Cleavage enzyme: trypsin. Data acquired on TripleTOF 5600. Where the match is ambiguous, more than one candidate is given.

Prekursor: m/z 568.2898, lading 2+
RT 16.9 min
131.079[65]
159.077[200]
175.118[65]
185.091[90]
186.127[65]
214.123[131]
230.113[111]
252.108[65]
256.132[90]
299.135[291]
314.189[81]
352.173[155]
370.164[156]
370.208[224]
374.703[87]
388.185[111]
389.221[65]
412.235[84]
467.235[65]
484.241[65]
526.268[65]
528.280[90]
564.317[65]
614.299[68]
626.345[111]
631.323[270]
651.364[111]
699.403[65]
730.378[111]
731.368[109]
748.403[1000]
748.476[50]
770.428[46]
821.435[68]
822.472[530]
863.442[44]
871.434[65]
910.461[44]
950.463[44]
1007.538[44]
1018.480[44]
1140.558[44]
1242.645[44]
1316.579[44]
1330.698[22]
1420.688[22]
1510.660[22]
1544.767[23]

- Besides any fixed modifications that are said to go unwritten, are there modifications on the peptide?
  Modifications to report: none.

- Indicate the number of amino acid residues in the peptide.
  12 amino acid residues.

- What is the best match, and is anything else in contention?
  SAASAPSGKNFV (prob. 99%)

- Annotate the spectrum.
  564.317 (y_5), 748.403 (y_7), 374.703 (y_7^2+), 159.077 (b_2), 230.113 (b_3), 388.185 (b_5), 871.434 (b_10), 1018.480 (b_11), 730.378 (y_7-18), 731.368 (y_7-17), 299.135 (b_4-18), 256.132 (internal-SAP), 370.208 (internal-PSGK), 631.323 (internal-PSGKNF)

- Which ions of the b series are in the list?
  b2, b3, b5, b10 and b11.

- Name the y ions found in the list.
  y5 and y7.

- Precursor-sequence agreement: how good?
  The expected m/z is 568.2907, making the error -1.7 ppm.

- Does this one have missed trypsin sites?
  The enzyme failed to cut after K9, giving a count of 1.